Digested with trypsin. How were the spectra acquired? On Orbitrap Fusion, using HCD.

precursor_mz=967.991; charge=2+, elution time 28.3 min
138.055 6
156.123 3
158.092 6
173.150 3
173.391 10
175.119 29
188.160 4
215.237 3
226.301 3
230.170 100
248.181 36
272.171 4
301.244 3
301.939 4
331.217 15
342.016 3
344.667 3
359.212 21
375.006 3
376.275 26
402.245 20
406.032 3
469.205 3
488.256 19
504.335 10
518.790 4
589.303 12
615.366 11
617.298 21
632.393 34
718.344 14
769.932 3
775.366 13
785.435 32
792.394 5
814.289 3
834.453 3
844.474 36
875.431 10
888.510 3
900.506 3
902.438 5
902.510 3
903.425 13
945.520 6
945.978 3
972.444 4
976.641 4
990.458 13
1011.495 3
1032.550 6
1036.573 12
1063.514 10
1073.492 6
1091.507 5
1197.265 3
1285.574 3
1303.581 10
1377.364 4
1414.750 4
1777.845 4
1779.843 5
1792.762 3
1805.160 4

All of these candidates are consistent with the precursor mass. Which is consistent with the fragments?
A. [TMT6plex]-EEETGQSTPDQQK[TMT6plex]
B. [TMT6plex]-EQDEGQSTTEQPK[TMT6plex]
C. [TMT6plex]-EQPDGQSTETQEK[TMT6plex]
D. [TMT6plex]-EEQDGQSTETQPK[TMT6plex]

Candidate A: [TMT6plex]-EEETGQSTPDQQK[TMT6plex]. b and y ions with a match: 15 for A, 2 for B, 2 for C and 3 for D.

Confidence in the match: high, 99%
Annotated peaks:
- intact tag, 230.170
- y5, 844.474
- y3, 632.393
- y1, 376.275
- b3, 617.298
- b1, 359.212
- b2, 488.256
- a1, 331.217
- b4, 718.344
- b7, 990.458
- b6, 903.425
- b5, 775.366
- a3, 589.303
- y3-NH3, 615.366
- y2, 504.335
- a8, 1063.514
- a6, 875.431
- b10, 1303.581
- y6, 945.520
- b8-H2O, 1073.492
- y7, 1032.550
- b8, 1091.507
- b7-H2O, 972.444
- int PDQQ, 469.205
- b10-H2O, 1285.574